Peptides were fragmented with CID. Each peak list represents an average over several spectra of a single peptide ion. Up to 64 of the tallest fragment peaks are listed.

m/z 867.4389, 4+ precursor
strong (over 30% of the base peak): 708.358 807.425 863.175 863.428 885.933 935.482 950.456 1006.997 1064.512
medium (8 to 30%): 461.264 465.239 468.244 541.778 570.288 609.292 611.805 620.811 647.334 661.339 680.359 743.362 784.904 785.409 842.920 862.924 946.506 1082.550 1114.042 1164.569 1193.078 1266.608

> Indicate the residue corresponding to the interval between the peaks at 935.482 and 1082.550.
The two peaks differ by 147.068; this matches phenylalanine (F), residue mass 147.068.

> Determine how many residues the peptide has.
It has 33 residues.

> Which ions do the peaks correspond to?
461.264 y4, 465.239 b4, 468.244 b9++, 541.778 b10++, 570.288 b11++, 609.292 b6, 611.805 b12-H2O++, 620.811 b12++, 661.339 b13-H2O++, 680.359 a7, 708.358 b7, 784.904 y15++, 785.409 y15++ isotope, 807.425 b8, 862.924 prec-H2O++++, 863.175 prec-NH3++++, 863.428 prec-NH3++++ isotope, 885.933 y17++, 935.482 b9, 946.506 y9, 950.456 y18++, 1006.997 y19++, 1064.512 y20++, 1082.550 b10, 1114.042 y21++, 1164.569 y22++, 1193.078 y23++, 1266.608 y24++

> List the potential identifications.
VDHLSGVVQFGTVDIESDGLSDHLSVLADSLNK
Posterior probability: 0.99
Also possible: none found

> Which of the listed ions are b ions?
b4, b6, b7, b8, b9, b10, b11 and b12.

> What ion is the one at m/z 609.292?
The identity of the m/z 609.292 peak is b6: the first 6 residues (VDHLSG), charge 1+.

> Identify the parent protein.
Eukaryotic translation initiation factor 3 subunit A (TIF3A1, Q9XHR2), residues 497 to 529.